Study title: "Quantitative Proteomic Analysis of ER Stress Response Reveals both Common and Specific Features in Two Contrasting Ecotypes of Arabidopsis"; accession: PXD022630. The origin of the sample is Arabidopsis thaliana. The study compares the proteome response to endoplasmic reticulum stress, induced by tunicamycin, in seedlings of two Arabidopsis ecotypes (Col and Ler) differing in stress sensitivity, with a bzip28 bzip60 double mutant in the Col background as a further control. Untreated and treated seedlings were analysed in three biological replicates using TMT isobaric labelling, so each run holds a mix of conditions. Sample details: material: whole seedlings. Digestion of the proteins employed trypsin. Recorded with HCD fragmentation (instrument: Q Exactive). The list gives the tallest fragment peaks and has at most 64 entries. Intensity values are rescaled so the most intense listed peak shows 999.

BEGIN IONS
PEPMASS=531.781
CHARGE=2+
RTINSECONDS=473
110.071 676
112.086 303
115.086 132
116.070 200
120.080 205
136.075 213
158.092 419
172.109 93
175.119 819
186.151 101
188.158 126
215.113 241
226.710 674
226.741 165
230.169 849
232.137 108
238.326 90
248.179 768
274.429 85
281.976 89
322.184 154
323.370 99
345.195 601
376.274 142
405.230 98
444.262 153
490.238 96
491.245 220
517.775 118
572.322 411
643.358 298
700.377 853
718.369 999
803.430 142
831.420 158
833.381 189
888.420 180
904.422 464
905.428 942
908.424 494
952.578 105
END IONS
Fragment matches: y1 +R = 175.119, y2 +G = 232.137, y5 +AGM = 491.245, y7 +VQ = 718.369, b1 +(tmt)-D = 345.195, b2 +V = 444.262, b3 +Q = 572.322, b4 +A = 643.358, b5 +G = 700.377, b6 +M = 831.420, y1-NH3 = 158.092, y2-NH3 = 215.113, a6 = 803.430, immonium R-NH3 = 112.086, intact tag = 230.169
First choice: (tmt)-DVQAGMGR [0.99]
Modifications: a TMT 6/10/11-plex tag on the N-terminus | Elemental formula: C40[13C]4H76N13[15N]O14S | Explained intensity: 50% | Backbone bonds with an ion: 7 of 7 | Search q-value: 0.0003 | Stretches of unproven order: none